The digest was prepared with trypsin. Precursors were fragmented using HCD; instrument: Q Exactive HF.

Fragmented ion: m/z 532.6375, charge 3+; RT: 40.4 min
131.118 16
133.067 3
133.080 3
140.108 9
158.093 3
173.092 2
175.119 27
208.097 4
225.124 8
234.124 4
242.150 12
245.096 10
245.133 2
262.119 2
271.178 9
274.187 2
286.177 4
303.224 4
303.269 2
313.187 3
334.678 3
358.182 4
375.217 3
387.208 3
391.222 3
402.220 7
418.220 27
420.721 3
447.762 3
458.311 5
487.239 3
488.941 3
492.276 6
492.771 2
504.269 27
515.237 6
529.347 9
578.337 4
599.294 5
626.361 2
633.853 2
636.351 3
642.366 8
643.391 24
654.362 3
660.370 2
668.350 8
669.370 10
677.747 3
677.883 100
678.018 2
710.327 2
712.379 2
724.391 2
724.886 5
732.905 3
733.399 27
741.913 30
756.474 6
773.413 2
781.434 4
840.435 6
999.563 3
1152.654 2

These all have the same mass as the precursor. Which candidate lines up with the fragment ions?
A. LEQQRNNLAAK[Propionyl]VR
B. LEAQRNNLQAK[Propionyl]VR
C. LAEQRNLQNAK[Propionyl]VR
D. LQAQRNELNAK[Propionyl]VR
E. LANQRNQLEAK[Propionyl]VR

Candidate D: LQAQRNELNAK[Propionyl]VR.

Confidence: fairly confident
Fragment matches:
* 175.119 = y1+
* 274.187 = y2+
* 458.311 = y3+
* 529.347 = y4+
* 643.391 = y5+
* 756.474 = y6+
* 999.563 = y8+
* 578.337 = y9++
* 642.366 = y10++
* 677.883 = y11++
* 741.913 = y12++
* 242.150 = b2+
* 313.187 = b3+
* 840.435 = b7+
* 420.721 = b7++
* 158.093 = y1-NH3+
* 626.361 = y5-NH3+
* 633.853 = y10-NH3++
* 669.370 = y11-NH3++
* 732.905 = y12-H2O++
* 733.399 = y12-NH3++
* 225.124 = b2-NH3+